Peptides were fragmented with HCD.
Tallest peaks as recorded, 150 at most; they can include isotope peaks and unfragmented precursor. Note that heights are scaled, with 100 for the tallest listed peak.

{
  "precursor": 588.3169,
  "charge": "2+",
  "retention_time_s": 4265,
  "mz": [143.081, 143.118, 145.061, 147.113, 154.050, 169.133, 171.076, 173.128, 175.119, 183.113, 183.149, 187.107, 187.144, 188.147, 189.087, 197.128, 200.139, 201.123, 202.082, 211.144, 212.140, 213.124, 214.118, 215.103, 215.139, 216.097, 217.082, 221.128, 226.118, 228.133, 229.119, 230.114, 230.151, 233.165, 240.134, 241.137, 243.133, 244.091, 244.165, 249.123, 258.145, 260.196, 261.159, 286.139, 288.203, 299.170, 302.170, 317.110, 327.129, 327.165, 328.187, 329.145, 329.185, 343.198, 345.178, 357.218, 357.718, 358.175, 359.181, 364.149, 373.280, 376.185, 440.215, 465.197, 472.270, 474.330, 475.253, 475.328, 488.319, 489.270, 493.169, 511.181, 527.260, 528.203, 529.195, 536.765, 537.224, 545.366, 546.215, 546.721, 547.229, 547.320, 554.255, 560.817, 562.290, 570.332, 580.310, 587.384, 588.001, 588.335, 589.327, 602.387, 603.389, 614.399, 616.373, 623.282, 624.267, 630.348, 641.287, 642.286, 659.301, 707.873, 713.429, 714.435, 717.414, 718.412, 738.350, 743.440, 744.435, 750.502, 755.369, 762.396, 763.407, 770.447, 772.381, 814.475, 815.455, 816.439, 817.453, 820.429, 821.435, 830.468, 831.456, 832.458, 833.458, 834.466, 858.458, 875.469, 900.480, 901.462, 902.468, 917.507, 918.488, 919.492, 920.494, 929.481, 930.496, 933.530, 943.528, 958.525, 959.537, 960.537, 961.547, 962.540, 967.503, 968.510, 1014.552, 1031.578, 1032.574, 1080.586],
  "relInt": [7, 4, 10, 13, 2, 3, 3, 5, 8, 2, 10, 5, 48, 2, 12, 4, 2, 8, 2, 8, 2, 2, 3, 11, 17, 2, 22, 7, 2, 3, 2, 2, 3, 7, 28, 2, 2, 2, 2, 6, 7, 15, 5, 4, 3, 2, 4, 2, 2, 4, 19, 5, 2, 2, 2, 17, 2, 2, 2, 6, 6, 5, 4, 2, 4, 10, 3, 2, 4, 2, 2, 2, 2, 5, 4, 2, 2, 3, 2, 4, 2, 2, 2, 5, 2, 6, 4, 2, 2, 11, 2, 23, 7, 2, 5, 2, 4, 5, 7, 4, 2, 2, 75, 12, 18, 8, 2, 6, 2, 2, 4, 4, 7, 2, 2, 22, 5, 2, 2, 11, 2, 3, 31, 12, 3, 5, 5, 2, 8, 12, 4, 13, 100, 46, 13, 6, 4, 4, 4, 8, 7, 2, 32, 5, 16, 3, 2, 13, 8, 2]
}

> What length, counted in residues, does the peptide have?
11 residues long.

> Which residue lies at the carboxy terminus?
Lysine, K.

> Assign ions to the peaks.
y1: 147.113
y2: 260.196
y3: 373.280
y4: 474.330
y5: 545.366
y6: 602.387
y7: 717.414
y8: 831.456
y9: 918.488
y10: 1031.578
b1: 145.061
b2: 258.145
b3: 345.178
y9-H2O: 900.480
y9-NH3: 901.462
y10-NH3: 1014.552
b2-H2O: 240.134
b3-H2O: 327.165
a2: 230.151
int(GAT): 230.114
int(DGA): 244.091
int(SND): 317.110
int(GATI): 343.198
b2-H2O iso1: 241.137
y6 iso1: 603.389
y7 iso1: 718.412
y8 iso1: 832.458
y8 iso2: 833.458
y9-NH3 iso1: 902.468
y9 iso1: 919.492
y9 iso2: 920.494
y10 iso1: 1032.574

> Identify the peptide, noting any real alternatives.
1. (carb)-TISNDGATILK 99%